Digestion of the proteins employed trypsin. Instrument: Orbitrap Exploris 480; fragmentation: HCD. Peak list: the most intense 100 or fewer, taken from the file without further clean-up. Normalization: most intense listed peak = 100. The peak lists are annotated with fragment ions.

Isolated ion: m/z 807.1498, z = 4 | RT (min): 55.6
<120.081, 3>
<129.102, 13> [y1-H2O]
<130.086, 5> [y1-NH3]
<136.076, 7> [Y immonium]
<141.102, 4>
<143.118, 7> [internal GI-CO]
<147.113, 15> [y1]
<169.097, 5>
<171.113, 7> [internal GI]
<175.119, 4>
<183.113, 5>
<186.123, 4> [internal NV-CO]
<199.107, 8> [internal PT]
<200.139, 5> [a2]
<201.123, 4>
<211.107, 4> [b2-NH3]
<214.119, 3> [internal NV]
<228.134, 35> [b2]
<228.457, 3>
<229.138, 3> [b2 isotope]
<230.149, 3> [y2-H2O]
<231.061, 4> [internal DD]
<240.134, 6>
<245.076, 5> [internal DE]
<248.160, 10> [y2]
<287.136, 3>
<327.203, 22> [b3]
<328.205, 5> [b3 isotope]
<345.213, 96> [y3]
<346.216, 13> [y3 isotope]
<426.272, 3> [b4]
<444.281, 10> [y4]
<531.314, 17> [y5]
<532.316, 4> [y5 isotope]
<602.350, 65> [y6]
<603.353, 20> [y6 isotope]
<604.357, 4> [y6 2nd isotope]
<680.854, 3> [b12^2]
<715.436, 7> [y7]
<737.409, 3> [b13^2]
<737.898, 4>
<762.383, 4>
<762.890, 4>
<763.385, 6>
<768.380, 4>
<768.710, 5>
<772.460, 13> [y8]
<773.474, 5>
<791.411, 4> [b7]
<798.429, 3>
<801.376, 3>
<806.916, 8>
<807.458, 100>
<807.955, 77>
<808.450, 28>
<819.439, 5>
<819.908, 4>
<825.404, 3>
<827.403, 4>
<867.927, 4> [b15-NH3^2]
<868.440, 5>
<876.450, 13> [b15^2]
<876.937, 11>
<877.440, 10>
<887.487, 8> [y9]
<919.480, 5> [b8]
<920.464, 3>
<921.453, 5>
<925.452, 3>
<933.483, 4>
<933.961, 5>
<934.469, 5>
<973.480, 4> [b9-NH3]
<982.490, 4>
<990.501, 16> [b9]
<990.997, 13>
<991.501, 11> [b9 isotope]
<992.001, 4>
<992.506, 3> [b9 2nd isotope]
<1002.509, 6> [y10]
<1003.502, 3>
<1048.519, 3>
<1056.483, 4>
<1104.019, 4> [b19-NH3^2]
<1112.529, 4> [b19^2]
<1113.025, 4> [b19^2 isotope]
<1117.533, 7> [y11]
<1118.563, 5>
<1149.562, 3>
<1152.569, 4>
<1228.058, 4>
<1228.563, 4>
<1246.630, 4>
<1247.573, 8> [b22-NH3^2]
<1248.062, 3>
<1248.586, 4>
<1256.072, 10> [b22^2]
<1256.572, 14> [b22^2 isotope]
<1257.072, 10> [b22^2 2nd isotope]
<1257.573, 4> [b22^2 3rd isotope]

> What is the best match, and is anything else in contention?
- INVVNNHQAKQNLYDLDEDDDGIASVPTK - 0.99

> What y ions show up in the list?
y1, y2, y3, y4, y5, y6, y7, y8, y9, y10 and y11.

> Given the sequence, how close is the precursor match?
Theoretical m/z = 807.1469, thus error = +3.6 ppm.

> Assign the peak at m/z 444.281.
The ion at m/z 444.281 is y4, corresponding to the last 4 residues (VPTK), charge 1+.

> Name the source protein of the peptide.
Polymerase delta-interacting protein 3 (POLDIP3, Q9BY77), residues 169 to 197.